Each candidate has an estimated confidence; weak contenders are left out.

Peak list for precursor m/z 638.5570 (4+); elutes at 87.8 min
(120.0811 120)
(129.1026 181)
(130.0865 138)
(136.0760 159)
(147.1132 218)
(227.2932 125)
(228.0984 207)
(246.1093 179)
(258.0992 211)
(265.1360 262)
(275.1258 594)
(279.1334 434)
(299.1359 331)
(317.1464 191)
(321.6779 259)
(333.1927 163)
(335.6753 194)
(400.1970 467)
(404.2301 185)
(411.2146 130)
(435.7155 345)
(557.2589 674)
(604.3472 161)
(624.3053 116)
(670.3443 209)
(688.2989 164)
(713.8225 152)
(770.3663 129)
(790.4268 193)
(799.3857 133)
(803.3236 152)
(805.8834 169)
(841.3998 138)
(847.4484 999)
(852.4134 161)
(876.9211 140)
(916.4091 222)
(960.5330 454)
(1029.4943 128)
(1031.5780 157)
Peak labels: 129.1026 (y1-H2O), 130.0865 (y1-NH3), 136.0760 (Y immonium), 147.1132 (y1), 275.1258 (b2), 279.1334 (b5²⁺), 335.6753 (b6²⁺), 400.1970 (b7²⁺), 435.7155 (b8²⁺), 557.2589 (b5), 670.3443 (b6), 688.2989 (y6), 713.8225 (y12²⁺), 770.3663 (y13²⁺), 799.3857 (b7), 803.3236 (y7), 805.8834 (y14²⁺), 841.3998 (y15²⁺), 852.4134 (b8-H2O), 876.9211 (y16²⁺), 916.4091 (y8), 1029.4943 (y9)
Best candidate: HHPGQIEAAAIMEHILDGSSYM(ox)K
Chance of being right: 99%
PTMs: oxidation on M22 | Chemical formula: C110H171N31O35S2 | Calculated monoisotopic mass: 2550.1995 Da | Mass error: -0.2 ppm | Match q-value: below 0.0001

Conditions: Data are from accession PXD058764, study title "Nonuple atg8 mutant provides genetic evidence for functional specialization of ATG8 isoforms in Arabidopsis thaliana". Sample origin: Arabidopsis thaliana. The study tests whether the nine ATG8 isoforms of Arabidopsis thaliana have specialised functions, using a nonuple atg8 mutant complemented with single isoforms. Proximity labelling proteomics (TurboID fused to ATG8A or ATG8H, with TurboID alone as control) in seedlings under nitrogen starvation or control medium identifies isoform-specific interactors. Sample details: strain: Col-0; material: seedlings, 7-day-old; extract: streptavidin pull-down of biotinylated proteins, on-bead trypsin digest. Proteolysis was carried out with trypsin. Precursors were fragmented using HCD; instrument: Orbitrap Exploris 480.